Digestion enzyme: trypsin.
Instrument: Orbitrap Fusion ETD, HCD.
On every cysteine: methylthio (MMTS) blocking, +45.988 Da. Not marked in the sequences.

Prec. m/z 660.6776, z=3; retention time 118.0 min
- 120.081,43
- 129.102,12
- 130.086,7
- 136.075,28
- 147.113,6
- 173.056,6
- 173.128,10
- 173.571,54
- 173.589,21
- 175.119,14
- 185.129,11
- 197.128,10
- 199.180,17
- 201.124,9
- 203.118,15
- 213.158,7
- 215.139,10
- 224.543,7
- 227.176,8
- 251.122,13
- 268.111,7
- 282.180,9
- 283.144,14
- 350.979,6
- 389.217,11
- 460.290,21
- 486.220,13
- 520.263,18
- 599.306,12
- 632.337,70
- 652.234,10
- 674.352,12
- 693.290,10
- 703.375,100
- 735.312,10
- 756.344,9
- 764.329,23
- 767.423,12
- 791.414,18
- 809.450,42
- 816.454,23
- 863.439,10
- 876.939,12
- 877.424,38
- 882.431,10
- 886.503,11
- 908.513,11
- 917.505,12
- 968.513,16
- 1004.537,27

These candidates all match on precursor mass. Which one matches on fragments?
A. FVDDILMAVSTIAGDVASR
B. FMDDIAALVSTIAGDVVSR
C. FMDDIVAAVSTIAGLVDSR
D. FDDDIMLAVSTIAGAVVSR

B, sequence FMDDIAALVSTIAGDVVSR.

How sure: very high
Interpreted peaks: 120.081 [imm. F] | 173.056 [internal-GD] | 175.119 [y1] | 185.129 [internal-IA] | 197.128 [internal-TI-H2O] | 213.158 [internal-LV] | 215.139 [internal-TI] | 251.122 [a2] | 460.290 [y4] | 632.337 [y6] | 693.290 [b6] | 703.375 [y7] | 764.329 [b7] | 816.454 [y8] | 917.505 [y9] | 1004.537 [y10]